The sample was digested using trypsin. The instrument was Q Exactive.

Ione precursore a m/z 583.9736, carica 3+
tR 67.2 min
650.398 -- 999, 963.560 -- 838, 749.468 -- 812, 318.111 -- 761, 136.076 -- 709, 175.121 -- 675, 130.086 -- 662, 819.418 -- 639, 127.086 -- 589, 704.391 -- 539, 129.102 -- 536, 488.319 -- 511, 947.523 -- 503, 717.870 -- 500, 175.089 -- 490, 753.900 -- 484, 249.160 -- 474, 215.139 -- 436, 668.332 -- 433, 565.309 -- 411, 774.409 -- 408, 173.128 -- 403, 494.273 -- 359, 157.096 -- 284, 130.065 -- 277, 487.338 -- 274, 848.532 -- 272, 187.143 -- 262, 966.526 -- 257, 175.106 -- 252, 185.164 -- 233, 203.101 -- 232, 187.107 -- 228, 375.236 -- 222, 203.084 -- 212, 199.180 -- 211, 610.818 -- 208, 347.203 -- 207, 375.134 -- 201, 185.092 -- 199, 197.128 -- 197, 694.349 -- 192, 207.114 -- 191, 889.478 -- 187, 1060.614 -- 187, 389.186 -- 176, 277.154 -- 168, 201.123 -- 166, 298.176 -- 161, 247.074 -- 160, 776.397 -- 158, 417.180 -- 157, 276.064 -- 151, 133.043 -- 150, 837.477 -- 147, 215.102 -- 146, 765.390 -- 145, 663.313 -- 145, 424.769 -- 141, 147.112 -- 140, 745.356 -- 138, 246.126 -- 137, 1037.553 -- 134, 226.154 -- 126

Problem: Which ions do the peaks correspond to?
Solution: 175.12: y1 +R | 375.24: y3 +SI | 488.32: y4 +I | 704.39: y6 +TD | 819.42: y7 +D | 947.52: y8 +K | 1060.61: y9 +L | 610.82: y10++ +C(+57.02) | 668.33: y11++ +D | 717.87: y12++ +V | 774.41: y13++ +I | 203.10: b2 +TT | 765.39: y13-H2O++ | 185.09: b2-H2O | 298.18: b3-H2O | 175.11: a2 | 375.13: internal-VDC(+57.02) | 133.04: imm C(cam)

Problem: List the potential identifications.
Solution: TTIVDC(+57.02)LKDTDISIR
Confidence in the match: 99%

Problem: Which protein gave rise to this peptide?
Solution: Clathrin/coatomer adaptor adaptin-like N-terminal domain-containing protein (DPMN_180020, A0A9D4EF66), residues 355 to 369.